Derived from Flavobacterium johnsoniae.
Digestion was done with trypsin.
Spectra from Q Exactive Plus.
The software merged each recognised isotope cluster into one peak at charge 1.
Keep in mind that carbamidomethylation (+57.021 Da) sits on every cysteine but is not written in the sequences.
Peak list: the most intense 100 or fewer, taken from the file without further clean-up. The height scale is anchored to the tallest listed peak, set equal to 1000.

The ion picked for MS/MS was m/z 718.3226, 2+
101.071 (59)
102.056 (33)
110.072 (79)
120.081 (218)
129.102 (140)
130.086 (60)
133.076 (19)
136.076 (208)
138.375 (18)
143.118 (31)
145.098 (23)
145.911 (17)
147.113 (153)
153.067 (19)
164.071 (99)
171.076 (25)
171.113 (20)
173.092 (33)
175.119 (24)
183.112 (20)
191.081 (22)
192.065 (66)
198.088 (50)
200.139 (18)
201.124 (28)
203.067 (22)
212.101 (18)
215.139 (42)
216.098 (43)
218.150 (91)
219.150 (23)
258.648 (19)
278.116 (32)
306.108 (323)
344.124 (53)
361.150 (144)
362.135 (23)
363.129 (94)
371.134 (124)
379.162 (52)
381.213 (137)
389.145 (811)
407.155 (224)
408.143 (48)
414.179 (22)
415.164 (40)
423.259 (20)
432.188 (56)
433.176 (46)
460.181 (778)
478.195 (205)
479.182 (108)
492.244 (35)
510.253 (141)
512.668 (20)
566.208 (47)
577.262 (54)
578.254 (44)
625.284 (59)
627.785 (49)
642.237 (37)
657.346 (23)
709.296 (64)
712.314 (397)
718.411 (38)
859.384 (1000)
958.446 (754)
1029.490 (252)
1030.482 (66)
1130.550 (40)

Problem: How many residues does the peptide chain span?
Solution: It contains 12 residues.

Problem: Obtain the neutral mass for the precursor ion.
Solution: 1434.631 Da = 2 × (m/z − 1.00728).

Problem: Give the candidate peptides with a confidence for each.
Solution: {"(fo)-YNTAVFSDEYAK": "fairly high"}

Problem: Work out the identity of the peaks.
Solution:
m/z 102.06: E immonium
m/z 120.08: F immonium
m/z 129.10: y1-H2O
m/z 130.09: y1-NH3
m/z 136.08: Y immonium
m/z 143.12: int(AV-CO)
m/z 145.10: int(TA-CO)
m/z 147.11: y1
m/z 164.07: a1
m/z 171.11: int(AV)
m/z 173.09: int(TA)
m/z 192.07: b1
m/z 198.09: int(NT-H2O)
m/z 200.14: y2-H2O
m/z 201.12: y2-NH3
m/z 203.07: int(SD)
m/z 216.10: int(NT)
m/z 218.15: y2
m/z 278.12: a2
m/z 306.11: b2
m/z 379.16: a3
m/z 381.21: y3
m/z 389.15: b3-H2O
m/z 407.16: b3
m/z 408.14: int(DEY)
m/z 460.18: b4-H2O
m/z 478.20: b4
m/z 492.24: y4-H2O
m/z 510.25: y4
m/z 577.26: b5
m/z 625.28: y5
m/z 712.31: y6
m/z 859.38: y7
m/z 958.45: y8
m/z 1029.49: y9